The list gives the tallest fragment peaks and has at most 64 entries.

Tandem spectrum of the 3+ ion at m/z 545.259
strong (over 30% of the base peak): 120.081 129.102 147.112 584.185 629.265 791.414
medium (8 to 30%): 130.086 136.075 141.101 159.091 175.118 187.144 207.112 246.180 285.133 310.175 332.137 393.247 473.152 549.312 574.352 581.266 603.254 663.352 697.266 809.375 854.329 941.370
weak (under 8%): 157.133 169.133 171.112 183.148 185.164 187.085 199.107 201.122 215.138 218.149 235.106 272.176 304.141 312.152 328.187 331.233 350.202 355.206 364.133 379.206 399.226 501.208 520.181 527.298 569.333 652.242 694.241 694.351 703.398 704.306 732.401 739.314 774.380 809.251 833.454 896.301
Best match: HFSEQPVDISDFGR [99%]
Modifications: none | Monoisotopic mass: 1632.7532 Da | Explained intensity: 26% | Backbone bonds with an ion: 8 of 13 | Precursor neutral mass: 1632.755 Da | Order not fixed by the main ion series: H1-F2, S3-E4, P6-V7, S10-D11, F12-G13
Assigned peaks: 120.08 F immonium; 629.27 b_5; 809.38 y_7; 175.12 y_1; 581.27 y_5; 285.13 b_2; 694.35 y_6; 379.21 y_3; 328.19 internal-VDI; 312.15 internal-PVD; 501.21 b_4

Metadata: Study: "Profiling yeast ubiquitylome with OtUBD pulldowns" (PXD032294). The sample under study is from Saccharomyces cerevisiae. Sample details: material: whole cell lysate, affinity pulldown eluate; medium: YPD; time: mid-exponential phase. Digestion was done with trypsin. Instrument used: Q Exactive.